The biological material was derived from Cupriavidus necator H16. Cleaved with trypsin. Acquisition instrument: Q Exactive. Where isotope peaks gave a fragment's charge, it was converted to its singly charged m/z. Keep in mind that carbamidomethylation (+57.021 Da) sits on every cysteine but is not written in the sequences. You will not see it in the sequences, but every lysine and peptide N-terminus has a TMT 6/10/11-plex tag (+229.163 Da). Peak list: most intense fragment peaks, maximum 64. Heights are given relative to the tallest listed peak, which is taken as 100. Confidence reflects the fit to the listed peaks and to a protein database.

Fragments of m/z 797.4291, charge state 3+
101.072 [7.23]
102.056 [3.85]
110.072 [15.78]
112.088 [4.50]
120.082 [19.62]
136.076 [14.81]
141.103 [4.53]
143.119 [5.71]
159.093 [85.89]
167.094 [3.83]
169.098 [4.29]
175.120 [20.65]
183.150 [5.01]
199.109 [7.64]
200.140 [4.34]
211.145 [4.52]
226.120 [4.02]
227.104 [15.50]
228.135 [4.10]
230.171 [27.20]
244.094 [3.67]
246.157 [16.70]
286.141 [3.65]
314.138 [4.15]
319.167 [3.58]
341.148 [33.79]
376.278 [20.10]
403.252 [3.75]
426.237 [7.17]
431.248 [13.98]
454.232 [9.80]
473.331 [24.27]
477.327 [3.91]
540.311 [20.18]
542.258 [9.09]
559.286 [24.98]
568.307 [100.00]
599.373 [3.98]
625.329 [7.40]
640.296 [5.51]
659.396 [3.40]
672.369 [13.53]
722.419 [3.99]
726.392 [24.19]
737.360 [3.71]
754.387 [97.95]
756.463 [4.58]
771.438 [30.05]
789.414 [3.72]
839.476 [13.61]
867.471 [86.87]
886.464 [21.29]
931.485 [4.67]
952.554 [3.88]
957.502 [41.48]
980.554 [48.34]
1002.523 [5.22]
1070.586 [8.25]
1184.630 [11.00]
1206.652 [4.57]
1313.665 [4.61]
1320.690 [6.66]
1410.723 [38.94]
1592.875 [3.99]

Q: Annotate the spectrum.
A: y1 +R at 175.12, y2 +A at 246.16, y5 +PSE at 559.29, y6 +L at 672.37, y7 +V at 771.44, y8 +D at 886.46, y9 +A at 957.50, y10 +I at 1070.59, y11 +N at 1184.63, y12 +E at 1313.67, y13 +P at 1410.72, b2 +SN at 431.25, b3 +H at 568.31, b4 +W at 754.39, b5 +L at 867.47, b6 +L at 980.55, b8 +PE at 1206.65, b9 +N at 1320.69, y5-NH3 at 542.26, b4-NH3 at 737.36, a2 at 403.25, a3 at 540.31, a4 at 726.39, a5 at 839.48, a6 at 952.55, internal LP-CO at 183.15, internal PE-CO at 199.11, internal NI-CO at 200.14, internal LP at 211.15, internal PE at 227.10, internal NI at 228.14, internal EN at 244.09, internal ADV at 286.14, internal PSE at 314.14, internal PEN at 341.15, internal LPEN at 454.23, internal PENIAD at 640.30, immonium E at 102.06, immonium H at 110.07, immonium R-NH3 at 112.09, immonium W at 159.09, cleaved tag at 230.17

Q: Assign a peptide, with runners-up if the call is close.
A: {"SNHWLLPENIADVLPSEAR": 0.99}

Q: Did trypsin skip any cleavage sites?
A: Missed sites: 0.

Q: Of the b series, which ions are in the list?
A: b2, b3, b4, b5, b6, b8 and b9.

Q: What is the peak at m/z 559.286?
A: m/z 559.286 = y5; the last 5 residues (PSEAR), charge 1+.

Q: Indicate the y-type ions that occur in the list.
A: y1, y2, y5, y6, y7, y8, y9, y10, y11, y12 and y13.